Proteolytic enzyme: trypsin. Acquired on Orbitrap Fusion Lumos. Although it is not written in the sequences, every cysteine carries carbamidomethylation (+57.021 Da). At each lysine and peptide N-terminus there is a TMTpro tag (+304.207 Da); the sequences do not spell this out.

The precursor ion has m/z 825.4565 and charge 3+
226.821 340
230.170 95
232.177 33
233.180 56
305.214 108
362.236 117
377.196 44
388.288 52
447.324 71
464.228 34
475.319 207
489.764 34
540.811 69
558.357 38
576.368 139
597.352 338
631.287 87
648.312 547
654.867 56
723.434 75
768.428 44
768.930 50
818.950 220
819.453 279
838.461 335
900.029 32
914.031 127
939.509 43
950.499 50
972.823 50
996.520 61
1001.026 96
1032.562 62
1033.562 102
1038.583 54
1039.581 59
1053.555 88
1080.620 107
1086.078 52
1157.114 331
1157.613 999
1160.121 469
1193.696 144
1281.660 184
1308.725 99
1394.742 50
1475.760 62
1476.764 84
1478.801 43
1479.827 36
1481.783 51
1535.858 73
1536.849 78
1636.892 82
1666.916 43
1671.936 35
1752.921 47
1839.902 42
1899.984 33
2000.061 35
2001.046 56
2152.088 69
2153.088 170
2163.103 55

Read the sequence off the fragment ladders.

Precursor m/z 825.4565 at 3+ works out to 2473.348 Da neutral mass.

For the y series, read from the C-terminus and start from water plus a proton (19.018):
y 377.196: +358.178 = residues not identified by this step
y 464.228: +87.032 = S
y 648.312: +184.084 = a gap (could be P + S, in either order)
y 1080.620: +432.308 = K(+304.21)
y 1193.696: +113.076 = L/I
y 1308.725: +115.029 = D
y 1535.858: +227.133 = a gap (could be A + R, or L/I + N, or Q + V, in either order)
y 1636.892: +101.034 = T
Beyond the last y ion, up to the whole peptide (MH+): 837.46 = residues not identified by this step

The b series goes from the N-terminus, and its starting value is a proton (1.007):
b1 362.236: +361.229 = G with the terminal +304.21
b2 475.319: +113.083 = L/I
b3 576.368: +101.049 = T
b4 723.434: +147.066 = F
b5 838.461: +115.027 = D
b6 939.509: +101.048 = T
b7 996.520: +57.011 = G
b8 1053.555: +57.035 = G
b10 1281.660: +228.105 = a gap (could be D + L/I, or E + V, or M + P, or N + N, in either order)
b11 1394.742: +113.082 = L/I

From b 1053.555, y 1308.725 and the neutral mass: 113.08 = L/I

Reading, N- to C-terminus: GLTFDTGGLDLK(184.084 Da)S(358.178 Da) (unresolved stretches are given as masses). Read L as L or I.

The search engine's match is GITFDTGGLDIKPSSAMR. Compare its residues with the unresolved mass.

Gap 184.084 -> PS (184.085)
Gap 358.178 -> AMR (358.179)
Whole peptide: calculated 2473.350 Da, measured 2473.348.

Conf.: 0.99
Fragment matches:
mz,ion
648.312,y6
597.352,y8++
838.461,b5
819.453,parent-H2O+++
818.950,y13++
475.319,b2
1281.660,b10
1193.696,y8
576.368,b3
914.031,b12++
362.236,b1
305.214,intact tag
1080.620,y7
1308.725,y9
1053.555,b8
631.287,y6-NH3
1636.892,y13
1536.849,y12 isotope
723.434,b4
1535.858,y12
447.324,a2
540.811,y7++
996.520,b7
654.867,y9++
1394.742,b11
768.930,y12++ isotope
377.196,y3
768.428,y12++
939.509,b6
558.357,b3-H2O
2000.061,y16
464.228,y4